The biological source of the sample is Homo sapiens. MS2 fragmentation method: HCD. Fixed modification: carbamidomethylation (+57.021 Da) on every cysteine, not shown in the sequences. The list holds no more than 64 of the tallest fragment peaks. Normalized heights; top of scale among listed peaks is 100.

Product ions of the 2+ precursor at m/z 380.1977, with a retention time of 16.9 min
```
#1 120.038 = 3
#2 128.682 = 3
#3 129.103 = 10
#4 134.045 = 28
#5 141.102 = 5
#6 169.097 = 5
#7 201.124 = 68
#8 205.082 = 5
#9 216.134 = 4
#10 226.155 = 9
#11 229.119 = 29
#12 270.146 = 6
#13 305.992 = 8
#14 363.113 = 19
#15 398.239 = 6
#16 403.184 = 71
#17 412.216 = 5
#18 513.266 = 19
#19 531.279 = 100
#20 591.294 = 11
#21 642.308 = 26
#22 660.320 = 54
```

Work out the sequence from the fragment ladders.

The precursor has m/z 380.1977 and charge 2+, which gives a neutral mass of 758.381 Da.

y ladder, starting at 19.018 for water plus a proton, read from the C-terminus:
y1 134.045: +115.027 = D
y2 205.082: +71.037 = A
y4 403.184: +198.102 = tentatively P + T, order unknown
y5 531.279: +128.095 = K
y6 660.320: +129.041 = E
End of the y ladder to MH+: 99.07 = V

Partial sequence: VEK<198.102>AD.

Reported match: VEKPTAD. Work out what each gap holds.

- PT: calculated 198.100, observed 198.102
Whole peptide: calculated 758.381 Da, measured 758.381.

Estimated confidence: very strong, 99%
Fragment assignments: 134.045 = y1, 201.124 = a2, 205.082 = y2, 226.155 = KP internal, 229.119 = b2, 270.146 = PTA internal, 398.239 = KPTA internal, 403.184 = y4, 513.266 = y5-H2O, 531.279 = y5, 642.308 = y6-H2O, 660.320 = y6